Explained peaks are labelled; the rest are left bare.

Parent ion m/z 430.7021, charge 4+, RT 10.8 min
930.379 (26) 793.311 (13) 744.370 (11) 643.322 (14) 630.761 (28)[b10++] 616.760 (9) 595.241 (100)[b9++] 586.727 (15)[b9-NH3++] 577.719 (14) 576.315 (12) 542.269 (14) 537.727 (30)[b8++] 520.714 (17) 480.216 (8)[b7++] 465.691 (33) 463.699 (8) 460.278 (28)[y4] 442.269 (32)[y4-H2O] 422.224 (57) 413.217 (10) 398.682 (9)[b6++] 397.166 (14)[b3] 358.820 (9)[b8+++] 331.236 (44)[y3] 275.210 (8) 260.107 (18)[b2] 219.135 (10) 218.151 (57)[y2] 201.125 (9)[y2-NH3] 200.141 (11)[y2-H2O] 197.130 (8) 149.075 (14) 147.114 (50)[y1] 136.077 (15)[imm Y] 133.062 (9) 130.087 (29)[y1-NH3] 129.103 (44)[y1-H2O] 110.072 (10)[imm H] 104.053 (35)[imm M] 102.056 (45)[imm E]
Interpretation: MQHERNYDDAELAK
How sure: 99%
Modifications: none
Precursor mass error: +6.4 ppm
Explained intensity: 69%
Bond coverage: 10 of 13
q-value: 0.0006
Order not shown by the fragments: M1-Q2, E4-N6

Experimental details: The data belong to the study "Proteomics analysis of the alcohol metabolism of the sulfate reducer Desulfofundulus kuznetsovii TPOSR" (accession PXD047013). The material is from Desulfofundulus sp. TPOSR. Experimental condition: strain: TPOSR (DSM 110707); genome: GCF_011393055.1; material: cells; treatment: methanol (20 mM) as electron donor; time: mid-exponential phase. Cleavage enzyme: trypsin. Spectra from Orbitrap Exploris 480, fragmentation method HCD.